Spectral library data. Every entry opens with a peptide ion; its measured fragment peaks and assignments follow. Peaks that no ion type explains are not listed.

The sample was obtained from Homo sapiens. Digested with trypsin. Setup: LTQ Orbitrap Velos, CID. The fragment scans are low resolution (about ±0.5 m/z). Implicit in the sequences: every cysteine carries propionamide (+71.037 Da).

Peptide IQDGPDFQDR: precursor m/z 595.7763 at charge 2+
225.1 (113) b2-NH3;
242.1 (307) b2;
290.3 (54) y2;
357.2 (111) b3;
414.3 (52) b4;
418.5 (104) y3;
539.5 (246) y9^2;
565.4 (214) y4;
566.6 (80) y4 M+1;
586.9 (492) prec-H2O^2;
626.6 (68) b6;
773.7 (64) b7;
777.6 (140) y6;
834.5 (292) y7;
835.5 (90) y7 M+1;
949.6 (999) y8;
950.6 (346) y8 M+1
Probability correct: 99%

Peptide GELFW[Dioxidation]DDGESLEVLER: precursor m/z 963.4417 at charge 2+
304.2 (323) y2;
417.3 (628) y3;
516.6 (816) y4;
645.6 (999) y5;
758.6 (290) y6;
780.7 (350) b6;
845.6 (830) y7;
877.5 (290) b7-H2O;
952.5 (266) b8;
1031.6 (671) y9;
1081.6 (271) b9;
1147.0 (373) y10;
1148.0 (290) y10 M+1;
1261.9 (564) y11;
1262.8 (552) y11 M+1;
1282.0 (310) b11;
1480.0 (350) y12;
1481.0 (287) y12 M+1;
1509.9 (412) b13
Probability correct: 90%

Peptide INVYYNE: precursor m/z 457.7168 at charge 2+
228.1 (73) b2;
262.1 (78) y2;
327.2 (82) b3;
408.2 (101) y3-NH3;
425.2 (202) y3;
426.2 (81) y3 M+1;
448.5 (999) prec-H2O^2;
472.3 (59) b4-H2O;
490.3 (150) b4;
588.3 (48) y4;
653.4 (190) b5;
767.5 (82) b6
Probability correct: 98%